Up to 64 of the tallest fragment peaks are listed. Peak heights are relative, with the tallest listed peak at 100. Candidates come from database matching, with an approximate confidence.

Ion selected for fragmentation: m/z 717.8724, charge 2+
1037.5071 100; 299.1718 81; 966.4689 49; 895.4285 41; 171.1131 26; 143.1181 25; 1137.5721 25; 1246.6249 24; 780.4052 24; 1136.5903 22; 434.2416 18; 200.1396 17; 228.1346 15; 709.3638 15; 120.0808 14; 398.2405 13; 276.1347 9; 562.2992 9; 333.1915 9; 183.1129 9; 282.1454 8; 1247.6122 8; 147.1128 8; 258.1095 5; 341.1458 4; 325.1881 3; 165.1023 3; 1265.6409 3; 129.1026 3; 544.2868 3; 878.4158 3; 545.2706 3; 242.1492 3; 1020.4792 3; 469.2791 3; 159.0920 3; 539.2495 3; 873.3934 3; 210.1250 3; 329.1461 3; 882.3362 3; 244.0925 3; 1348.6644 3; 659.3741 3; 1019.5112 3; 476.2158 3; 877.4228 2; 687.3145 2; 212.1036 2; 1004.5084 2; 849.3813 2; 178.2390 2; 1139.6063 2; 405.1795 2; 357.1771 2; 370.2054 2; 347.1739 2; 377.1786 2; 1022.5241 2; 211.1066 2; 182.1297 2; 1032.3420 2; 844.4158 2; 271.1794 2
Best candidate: AVQVAADAFQTWK [99%]
Molecular formula: C66H99N17O19; Calculated mass: 1433.7303 Da; Mass error: -0.0 ppm; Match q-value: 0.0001; Protein match: Succinate-semialdehyde dehydrogenase, mitochondrial (LOC113497954, A0A7E5VZ48); Protein positions: 69-81; Organism: Trichoplusia ni; Precursor neutral mass: 1433.730 Da; Residues whose order the peaks leave open: A1-V2
Annotated peaks: 147.1128 (y1) | 333.1915 (y2) | 434.2416 (y3) | 562.2992 (y4) | 709.3638 (y5) | 780.4052 (y6) | 895.4285 (y7) | 966.4689 (y8) | 1037.5071 (y9) | 171.1131 (b2) | 299.1718 (b3) | 398.2405 (b4) | 469.2791 (b5) | 129.1026 (y1-H2O) | 544.2868 (y4-H2O) | 545.2706 (y4-NH3) | 877.4228 (y7-H2O) | 1020.4792 (y9-NH3) | 1246.6249 (y11-H2O) | 1247.6122 (y11-NH3) | 282.1454 (b3-NH3) | 143.1181 (a2) | 271.1794 (a3) | 200.1396 (internal VQ-CO) | 228.1346 (internal VQ) | 242.1492 (internal VAA) | 258.1095 (internal AAD) | 276.1347 (internal FQ) | 329.1461 (internal AADA) | 347.1739 (internal AFQ) | 357.1771 (internal VAAD) | 405.1795 (internal ADAF) | 120.0808 (F immonium) | 159.0920 (W immonium)

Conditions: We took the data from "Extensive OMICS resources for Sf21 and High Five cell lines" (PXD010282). The study's record names Spodoptera frugiperda and Trichoplusia ni. The sample: strain: High Five; material: cells; extract: tryptic peptides, high pH reversed-phase prefractionated; method: MaxQuant Andromeda peak list, HCD FTMS. Protein cleavage by trypsin. Fragment m/z values are singly charged equivalents where a charge could be assigned, and as recorded otherwise.